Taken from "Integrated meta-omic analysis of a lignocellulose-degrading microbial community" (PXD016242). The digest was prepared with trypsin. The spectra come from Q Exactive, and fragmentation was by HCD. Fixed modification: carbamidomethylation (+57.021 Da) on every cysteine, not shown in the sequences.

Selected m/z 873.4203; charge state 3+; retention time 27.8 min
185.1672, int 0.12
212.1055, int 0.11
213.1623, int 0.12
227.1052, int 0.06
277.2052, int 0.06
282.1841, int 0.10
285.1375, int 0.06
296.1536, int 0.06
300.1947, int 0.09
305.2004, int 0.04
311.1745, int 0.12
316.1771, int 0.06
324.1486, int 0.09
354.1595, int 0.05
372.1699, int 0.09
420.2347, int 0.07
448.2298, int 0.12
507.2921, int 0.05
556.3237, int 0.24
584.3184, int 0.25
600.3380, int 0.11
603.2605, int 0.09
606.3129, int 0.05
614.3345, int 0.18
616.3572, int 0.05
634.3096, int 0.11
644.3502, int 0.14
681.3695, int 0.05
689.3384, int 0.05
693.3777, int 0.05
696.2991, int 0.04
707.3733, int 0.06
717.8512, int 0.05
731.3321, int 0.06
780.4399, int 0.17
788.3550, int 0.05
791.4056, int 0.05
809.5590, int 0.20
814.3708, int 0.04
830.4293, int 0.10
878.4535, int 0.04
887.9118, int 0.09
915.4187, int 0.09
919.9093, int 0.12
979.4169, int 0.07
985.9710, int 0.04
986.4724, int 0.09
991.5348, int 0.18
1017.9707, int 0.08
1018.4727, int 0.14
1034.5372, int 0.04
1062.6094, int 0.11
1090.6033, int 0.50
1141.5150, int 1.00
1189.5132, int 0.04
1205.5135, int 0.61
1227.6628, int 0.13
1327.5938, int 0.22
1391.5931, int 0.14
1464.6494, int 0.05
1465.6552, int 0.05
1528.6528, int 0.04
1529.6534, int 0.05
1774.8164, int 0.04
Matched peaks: no ion series assigned
Proposed sequence: no peptide assigned
Neutral mass: 2617.239 Da